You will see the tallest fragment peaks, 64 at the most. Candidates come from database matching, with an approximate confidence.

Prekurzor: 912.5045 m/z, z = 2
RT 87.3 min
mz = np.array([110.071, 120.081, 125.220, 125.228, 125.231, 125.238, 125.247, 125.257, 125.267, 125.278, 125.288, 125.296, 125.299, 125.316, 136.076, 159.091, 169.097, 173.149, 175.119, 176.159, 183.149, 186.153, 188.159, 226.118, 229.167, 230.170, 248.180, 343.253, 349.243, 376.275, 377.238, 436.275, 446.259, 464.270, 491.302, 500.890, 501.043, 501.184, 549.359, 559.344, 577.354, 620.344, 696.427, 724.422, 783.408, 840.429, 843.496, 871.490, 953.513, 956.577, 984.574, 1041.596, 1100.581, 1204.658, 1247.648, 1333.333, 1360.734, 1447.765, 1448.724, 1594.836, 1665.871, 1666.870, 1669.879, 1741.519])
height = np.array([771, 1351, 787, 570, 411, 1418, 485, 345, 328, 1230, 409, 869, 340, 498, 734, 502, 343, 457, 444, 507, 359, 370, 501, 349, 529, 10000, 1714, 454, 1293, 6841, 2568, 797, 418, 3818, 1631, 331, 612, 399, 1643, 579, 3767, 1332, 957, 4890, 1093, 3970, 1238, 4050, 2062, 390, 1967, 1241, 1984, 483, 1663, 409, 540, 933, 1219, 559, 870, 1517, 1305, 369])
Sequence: (tmt)-FSLFFLGYEDK(tmt)
Certainty: firm
Monoisotopic mass: 1822.9911 Da
Explained intensity: 75%
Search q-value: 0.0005
Protein's organism: Gadus morhua
Measured neutral mass: 1822.994 Da
Assignments: 120.081 imm F, 136.076 imm Y, 230.170 whole tag, 349.243 a1, 376.275 y1, 377.238 b1, 436.275 a2, 446.259 b2-H2O, 464.270 b2, 491.302 y2, 549.359 a3, 559.344 b3-H2O, 577.354 b3, 620.344 y3, 696.427 a4, 724.422 b4, 783.408 y4, 840.429 y5, 843.496 a5, 871.490 b5, 953.513 y6, 956.577 a6, 984.574 b6, 1041.596 b7, 1100.581 y7, 1204.658 b8, 1247.648 y8, 1360.734 y9, 1447.765 y10, 1448.724 b10

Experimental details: Sample from Gadus morhua. Conditions of this sample: material: liver. Proteins were subjected to digestion with trypsin. The peptide ions were fragmented by HCD; the mass spectrometer was Q Exactive.